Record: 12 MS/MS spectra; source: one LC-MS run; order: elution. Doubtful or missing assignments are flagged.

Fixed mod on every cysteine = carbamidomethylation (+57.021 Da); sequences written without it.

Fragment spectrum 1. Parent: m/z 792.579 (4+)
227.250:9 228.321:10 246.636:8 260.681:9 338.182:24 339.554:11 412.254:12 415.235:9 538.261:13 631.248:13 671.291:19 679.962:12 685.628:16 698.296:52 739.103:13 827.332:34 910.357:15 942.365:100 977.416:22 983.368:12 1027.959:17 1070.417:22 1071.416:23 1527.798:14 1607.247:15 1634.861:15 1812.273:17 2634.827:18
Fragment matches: 338.182 y2; 538.261 y4; 631.248 b5; 698.296 y5; 827.332 y6; 942.365 y7; 1070.417 y8; 1071.416 y8 iso1
Top hit: KEEEDQRN(+0.98)AAGHGSSGGGGGNTQDECAEYR 25%; else KEEEDQRNAAGHGSSGGGGGN(+0.98)TQDECAEYR 15%; else KEEEDQRNAAGHGSSGGGGGNTQDECAEYR picked at isotope +1 5%; else KEEEDQ(+0.98)RNAAGHGSSGGGGGNTQDECAEYR 5%; else something else 50%
A deamidated peptide is hard to tell from a heavier isotope of the unmodified one.

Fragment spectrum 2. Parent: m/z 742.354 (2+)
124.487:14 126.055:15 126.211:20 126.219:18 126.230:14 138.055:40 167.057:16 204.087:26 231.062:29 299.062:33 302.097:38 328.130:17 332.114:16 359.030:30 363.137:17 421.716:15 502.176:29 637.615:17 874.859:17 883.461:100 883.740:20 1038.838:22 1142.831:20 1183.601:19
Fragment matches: 231.062 b2; 302.097 b3; 502.176 b5; 883.461 y7
Top hit: DDAAEVPQREPEK 75%; else something else 25%

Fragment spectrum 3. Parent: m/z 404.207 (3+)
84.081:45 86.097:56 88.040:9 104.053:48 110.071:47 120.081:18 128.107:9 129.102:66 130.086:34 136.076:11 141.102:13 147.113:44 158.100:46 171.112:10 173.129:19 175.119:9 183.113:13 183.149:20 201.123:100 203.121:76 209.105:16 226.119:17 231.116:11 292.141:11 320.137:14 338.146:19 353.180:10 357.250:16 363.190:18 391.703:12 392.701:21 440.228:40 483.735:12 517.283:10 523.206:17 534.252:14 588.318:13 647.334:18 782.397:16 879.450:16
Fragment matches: 84.081 K-17 immonium; 86.097 L/I immonium; 104.053 M immonium; 110.071 H immonium; 129.102 y1-18; 130.086 y1-17; 147.113 y1; 173.129 internal-VT-28; 183.113 internal-VT-18; 201.123 internal-VT; 203.121 a2; 209.105 internal-HA; 231.116 b2; 292.141 internal-PGH; 357.250 y3; 363.190 y6(2+); 391.703 y7(2+); 440.228 y8(2+); 517.283 y4; 523.206 internal-PGHAC; 588.318 y5; 782.397 y7; 879.450 y8
Top hit: MVTPGHACPIK 99%

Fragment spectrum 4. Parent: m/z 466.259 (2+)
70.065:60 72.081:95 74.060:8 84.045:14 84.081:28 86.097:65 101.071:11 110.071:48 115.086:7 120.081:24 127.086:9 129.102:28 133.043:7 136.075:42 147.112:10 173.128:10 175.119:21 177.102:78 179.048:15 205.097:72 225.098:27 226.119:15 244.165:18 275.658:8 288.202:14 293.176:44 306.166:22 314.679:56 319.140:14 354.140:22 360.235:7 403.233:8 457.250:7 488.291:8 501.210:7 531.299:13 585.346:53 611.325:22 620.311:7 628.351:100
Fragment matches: 70.065 P immonium; 72.081 V immonium; 84.045 Q-17 immonium; 101.071 Q immonium; 120.081 F immonium; 175.119 y1; 177.102 a2; 205.097 b2; 226.119 internal-PQ; 306.166 y5-17(2+); 314.679 y5(2+); 457.250 precursor-18(2+); 531.299 y4; 611.325 y5-17; 628.351 y5
Top hit: GFVPQK(+43.01)GR 85%; else something else 15%

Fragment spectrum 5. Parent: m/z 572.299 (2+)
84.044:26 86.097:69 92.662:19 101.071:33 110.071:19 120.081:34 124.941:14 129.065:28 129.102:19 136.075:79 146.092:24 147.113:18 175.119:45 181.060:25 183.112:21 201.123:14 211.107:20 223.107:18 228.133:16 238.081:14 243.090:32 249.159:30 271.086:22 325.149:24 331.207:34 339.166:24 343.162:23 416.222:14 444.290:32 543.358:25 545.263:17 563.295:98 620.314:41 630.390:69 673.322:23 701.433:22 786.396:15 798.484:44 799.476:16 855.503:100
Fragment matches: 84.044 Q-17 immonium; 86.097 L/I immonium; 101.071 a1; 175.119 y1; 271.086 b2-18; 331.207 y3; 444.290 y4; 543.358 y5; 563.295 precursor-18(2+); 630.390 y6; 701.433 y7; 798.484 y8; 855.503 y9
Top hit: QCGPASVIGVR 99%

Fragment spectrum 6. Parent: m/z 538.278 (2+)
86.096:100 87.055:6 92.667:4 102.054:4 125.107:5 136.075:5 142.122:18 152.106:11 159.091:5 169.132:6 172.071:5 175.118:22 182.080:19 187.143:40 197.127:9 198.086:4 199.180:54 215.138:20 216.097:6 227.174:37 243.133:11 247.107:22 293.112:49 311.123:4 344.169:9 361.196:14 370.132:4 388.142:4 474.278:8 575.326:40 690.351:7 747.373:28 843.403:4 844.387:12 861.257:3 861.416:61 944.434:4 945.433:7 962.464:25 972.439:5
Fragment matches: 86.096 L/I immonium; 87.055 N immonium; 159.091 W immonium; 172.071 internal-NG; 175.118 y1; 187.143 a2; 197.127 b2-18; 198.086 internal-TN-18; 215.138 b2; 216.097 internal-TN; 344.169 y2-17; 361.196 y2; 388.142 internal-TNGD; 474.278 y3; 575.326 y4; 690.351 y5; 747.373 y6; 843.403 y7-18; 844.387 y7-17; 861.416 y7; 945.433 y8-17; 962.464 y8
Top hit: LTNGDTLWR 99%

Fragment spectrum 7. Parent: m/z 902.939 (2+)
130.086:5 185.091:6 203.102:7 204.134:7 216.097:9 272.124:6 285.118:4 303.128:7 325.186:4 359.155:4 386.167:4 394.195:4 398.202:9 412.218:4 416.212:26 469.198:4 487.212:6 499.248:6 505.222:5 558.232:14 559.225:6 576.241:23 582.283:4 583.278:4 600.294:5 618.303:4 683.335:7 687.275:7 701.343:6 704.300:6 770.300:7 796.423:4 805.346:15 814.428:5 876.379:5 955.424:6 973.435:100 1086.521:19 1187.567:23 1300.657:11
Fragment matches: 130.086 y1-17; 185.091 b2-18; 203.102 b2; 204.134 y2; 216.097 internal-SQ; 272.124 b3-18; 285.118 internal-SSQ-18; 303.128 internal-SSQ; 359.155 b4-18; 398.202 y4-18; 416.212 y4; 487.212 b5-18; 505.222 b5; 558.232 y5-18; 576.241 y5; 600.294 b6-18; 618.303 b6; 687.275 y6-17; 701.343 b7-18; 704.300 y6; 805.346 y7; 814.428 b8-18; 876.379 y8; 955.424 y9-18; 973.435 y9; 1086.521 y10; 1187.567 y11; 1300.657 y12
Top hit: TTSSQLTLPATQCPDGK 99%

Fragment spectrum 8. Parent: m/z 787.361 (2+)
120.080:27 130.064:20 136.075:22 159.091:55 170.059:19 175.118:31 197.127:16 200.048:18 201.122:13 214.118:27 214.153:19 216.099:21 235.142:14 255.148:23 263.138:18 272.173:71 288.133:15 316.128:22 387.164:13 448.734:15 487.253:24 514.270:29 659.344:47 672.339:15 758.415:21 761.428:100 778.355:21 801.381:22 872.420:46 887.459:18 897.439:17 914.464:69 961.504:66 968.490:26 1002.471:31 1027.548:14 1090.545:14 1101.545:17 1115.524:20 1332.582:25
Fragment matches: 159.091 W immonium; 175.118 y1; 214.153 a2; 387.164 internal-WAT(+27.99); 514.270 y5; 672.339 y7; 778.355 precursor-18(2+); 801.381 y8; 872.420 y9; 1115.524 y11; 1332.582 y13
Top hit: QLGCGWAT(+27.99)SAPGNAR 85%; else something else 15%

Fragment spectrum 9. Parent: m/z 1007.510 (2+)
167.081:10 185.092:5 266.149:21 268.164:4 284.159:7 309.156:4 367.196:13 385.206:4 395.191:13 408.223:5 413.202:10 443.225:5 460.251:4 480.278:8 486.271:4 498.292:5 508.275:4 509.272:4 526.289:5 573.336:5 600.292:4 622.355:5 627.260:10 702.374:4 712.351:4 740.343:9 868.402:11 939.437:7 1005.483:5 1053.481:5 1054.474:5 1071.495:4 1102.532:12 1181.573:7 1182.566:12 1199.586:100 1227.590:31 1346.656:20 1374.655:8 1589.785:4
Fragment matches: none made
Top hit: no reliable match

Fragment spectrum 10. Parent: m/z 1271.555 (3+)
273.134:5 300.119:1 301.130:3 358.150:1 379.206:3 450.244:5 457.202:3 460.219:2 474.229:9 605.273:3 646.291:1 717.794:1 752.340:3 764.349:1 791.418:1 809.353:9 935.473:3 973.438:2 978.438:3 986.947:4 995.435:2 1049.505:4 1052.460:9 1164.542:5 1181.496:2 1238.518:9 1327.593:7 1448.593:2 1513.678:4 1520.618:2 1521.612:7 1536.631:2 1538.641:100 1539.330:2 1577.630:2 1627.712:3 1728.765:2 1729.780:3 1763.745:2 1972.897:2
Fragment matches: 379.206 internal-LHGA; 791.418 y6-17; 978.438 b9; 995.435 y15(2+); 1052.460 y16(2+); 1538.641 y25(2+); 1729.780 y13
Top hit: M(+15.99)SLHLHGADCDPKTQNEMNICEEEFVEYKNR picked at isotope +2 45%; else M(+15.99)SLHLHGADCDPKTQN(+0.98)EMNICEEEFVEYKNR picked at isotope +1 5%; else something else 50%
A deamidated peptide is hard to tell from a heavier isotope of the unmodified one.

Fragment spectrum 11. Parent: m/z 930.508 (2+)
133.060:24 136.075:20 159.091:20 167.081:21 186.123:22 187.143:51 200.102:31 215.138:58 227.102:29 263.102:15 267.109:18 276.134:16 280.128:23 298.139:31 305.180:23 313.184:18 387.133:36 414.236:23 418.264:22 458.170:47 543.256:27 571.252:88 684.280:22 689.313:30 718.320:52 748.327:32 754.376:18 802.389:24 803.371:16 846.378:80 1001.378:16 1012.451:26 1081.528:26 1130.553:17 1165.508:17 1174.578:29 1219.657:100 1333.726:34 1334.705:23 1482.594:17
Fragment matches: 187.143 a2; 215.138 b2; 305.180 y3; 313.184 internal-LAQ; 414.236 b4; 418.264 y4; 689.313 internal-PES(+27.99)SLF; 1219.657 y11; 1333.726 y12
Top hit: TLAQLNPES(+27.99)SLFIIASK 20%; else TLAQLNPESS(+27.99)LFIIASK 20%; else something else 60%
The peaks do not settle the modification site.

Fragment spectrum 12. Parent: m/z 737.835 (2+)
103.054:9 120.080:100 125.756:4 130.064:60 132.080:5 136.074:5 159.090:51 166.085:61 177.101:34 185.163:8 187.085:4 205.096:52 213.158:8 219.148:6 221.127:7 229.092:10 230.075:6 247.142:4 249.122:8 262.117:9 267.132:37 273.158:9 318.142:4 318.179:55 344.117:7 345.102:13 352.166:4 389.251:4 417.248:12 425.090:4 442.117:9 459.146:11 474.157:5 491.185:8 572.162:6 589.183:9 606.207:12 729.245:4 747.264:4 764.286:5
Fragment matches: 120.080 F immonium; 159.090 W immonium; 166.085 y1; 177.101 a2; 185.163 internal-IV-28; 187.085 b2-18; 205.096 b2; 213.158 internal-IV; 219.148 internal-VF-28; 229.092 internal-NN; 230.075 internal-ND; 247.142 internal-VF; 249.122 y2-18; 262.117 internal-FN; 267.132 y2; 318.179 b3; 344.117 internal-NND; 345.102 internal-NDD; 389.251 a4; 417.248 b4; 459.146 internal-NNDD; 491.185 internal-FNND
Top hit: GFIVFNNDDWTF 80%; else something else 20%

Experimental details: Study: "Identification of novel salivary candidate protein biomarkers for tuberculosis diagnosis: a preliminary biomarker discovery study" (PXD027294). Biological source: Homo sapiens. Salivary proteins methanol/chloroform precipitated, FASP trypsin digestion, C18 desalting; nanoLC C18 (60 min 6-40% acetonitrile gradient) on Q Exactive Orbitrap, top-10 data-dependent acquisition, positive mode. Conditions of this sample: material: saliva. The proteins were cleaved with trypsin. Fragmentation was carried out by HCD, with Q Exactive as the instrument.